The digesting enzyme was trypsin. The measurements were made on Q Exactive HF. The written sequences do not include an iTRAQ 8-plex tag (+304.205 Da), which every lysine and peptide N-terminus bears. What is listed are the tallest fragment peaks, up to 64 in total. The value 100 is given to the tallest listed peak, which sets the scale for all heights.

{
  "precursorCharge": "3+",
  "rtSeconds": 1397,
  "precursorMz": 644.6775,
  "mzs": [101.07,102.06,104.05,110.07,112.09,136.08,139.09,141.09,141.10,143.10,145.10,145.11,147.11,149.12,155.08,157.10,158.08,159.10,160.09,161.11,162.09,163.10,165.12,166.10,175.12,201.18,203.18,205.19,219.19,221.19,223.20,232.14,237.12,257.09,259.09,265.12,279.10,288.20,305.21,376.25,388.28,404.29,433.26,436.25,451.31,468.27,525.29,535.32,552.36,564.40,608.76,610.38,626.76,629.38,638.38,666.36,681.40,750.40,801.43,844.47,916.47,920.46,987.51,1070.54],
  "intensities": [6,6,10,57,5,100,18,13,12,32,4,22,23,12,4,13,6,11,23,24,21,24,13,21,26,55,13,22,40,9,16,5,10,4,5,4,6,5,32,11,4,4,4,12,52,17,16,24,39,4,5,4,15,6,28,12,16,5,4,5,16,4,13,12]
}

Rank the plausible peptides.
YGLYDATYETK (confidence 0.99)

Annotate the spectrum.
mz,ion
102.06,imm E
136.08,imm Y
305.21,tag ion
451.31,y1
468.27,b1
525.29,b2
552.36,y2
610.38,a3
638.38,b3
681.40,y3
801.43,b4
844.47,y4
916.47,b5
987.51,b6
1070.54,b7-H2O

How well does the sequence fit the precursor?
The m/z calculates to 644.6785, so the error is -1.6 ppm.

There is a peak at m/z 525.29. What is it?
m/z 525.29 is labelled b2, which refers to the first 2 residues (YG), charge 1+.

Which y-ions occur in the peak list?
y1, y2, y3 and y4.

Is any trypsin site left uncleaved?
No.